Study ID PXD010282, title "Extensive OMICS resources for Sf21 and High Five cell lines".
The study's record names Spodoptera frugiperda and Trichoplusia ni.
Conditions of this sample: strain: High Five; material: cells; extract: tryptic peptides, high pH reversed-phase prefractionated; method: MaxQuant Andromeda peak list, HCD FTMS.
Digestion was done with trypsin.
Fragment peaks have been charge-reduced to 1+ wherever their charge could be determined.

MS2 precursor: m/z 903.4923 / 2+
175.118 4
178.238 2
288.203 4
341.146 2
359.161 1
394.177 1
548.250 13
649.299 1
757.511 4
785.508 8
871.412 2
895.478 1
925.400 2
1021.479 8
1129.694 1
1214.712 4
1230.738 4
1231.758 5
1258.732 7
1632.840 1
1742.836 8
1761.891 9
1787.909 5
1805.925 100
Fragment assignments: 394.18 (y3); 548.25 (y5); 649.30 (y6); 1021.48 (y10); 785.51 (b7); 1258.73 (b12); 1632.84 (y16-NH3); 757.51 (a7); 1230.74 (a12)
Top candidate: RVVLFAVPGAFTPGC(cam)SK (prob. 90%)
Mods: carbamidomethylation on C15
Formula: C83H132N22O21S
Monoisotopic mass: 1804.9658 Da
Error: +2.3 ppm
Explained intensity: 24%
Bond coverage: 4 of 16
From protein: Peroxiredoxin-5 (LOC113497711, A0A7E5VYL1)
Organism: Trichoplusia ni
Observed mass: 1804.970 Da